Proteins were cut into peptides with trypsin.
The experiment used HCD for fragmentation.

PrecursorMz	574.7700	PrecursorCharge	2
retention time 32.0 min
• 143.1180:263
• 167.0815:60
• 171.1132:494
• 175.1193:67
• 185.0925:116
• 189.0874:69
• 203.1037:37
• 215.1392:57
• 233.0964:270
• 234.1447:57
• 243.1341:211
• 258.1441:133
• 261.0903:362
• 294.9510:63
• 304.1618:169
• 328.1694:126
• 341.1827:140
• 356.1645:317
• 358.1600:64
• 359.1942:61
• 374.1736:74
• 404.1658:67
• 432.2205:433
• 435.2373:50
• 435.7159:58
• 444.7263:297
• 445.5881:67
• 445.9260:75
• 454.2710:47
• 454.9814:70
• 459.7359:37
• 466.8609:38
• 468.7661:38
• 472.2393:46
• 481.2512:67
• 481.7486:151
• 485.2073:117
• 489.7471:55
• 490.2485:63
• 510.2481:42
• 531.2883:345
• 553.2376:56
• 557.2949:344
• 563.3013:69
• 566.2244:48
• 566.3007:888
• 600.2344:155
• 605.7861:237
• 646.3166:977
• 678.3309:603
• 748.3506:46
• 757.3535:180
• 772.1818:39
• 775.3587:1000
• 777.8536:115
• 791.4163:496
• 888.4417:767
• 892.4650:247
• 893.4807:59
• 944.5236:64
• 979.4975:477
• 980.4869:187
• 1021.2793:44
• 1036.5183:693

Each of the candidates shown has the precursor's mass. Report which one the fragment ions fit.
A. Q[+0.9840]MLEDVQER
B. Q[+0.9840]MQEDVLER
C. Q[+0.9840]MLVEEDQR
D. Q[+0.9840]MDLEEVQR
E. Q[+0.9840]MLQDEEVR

A (Q[+0.9840]MLEDVQER). Ion types: b and y; matched: 11 for A, 6 for B, 7 for C, 6 for D and 7 for E.

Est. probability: 90%
Fragment annotation: 175.1193: y1, 215.1392: internal LE-CO, 233.0964: a2, 243.1341: internal LE, 261.0903: b2, 304.1618: y2, 356.1645: b3-H2O, 358.1600: internal LED, 374.1736: b3, 432.2205: y3, 435.7159: y7-H2O(2+), 444.7263: y7(2+), 485.2073: b4-H2O, 510.2481: y8(2+), 531.2883: y4, 600.2344: b5-H2O, 646.3166: y5, 757.3535: y6-H2O, 775.3587: y6, 888.4417: y7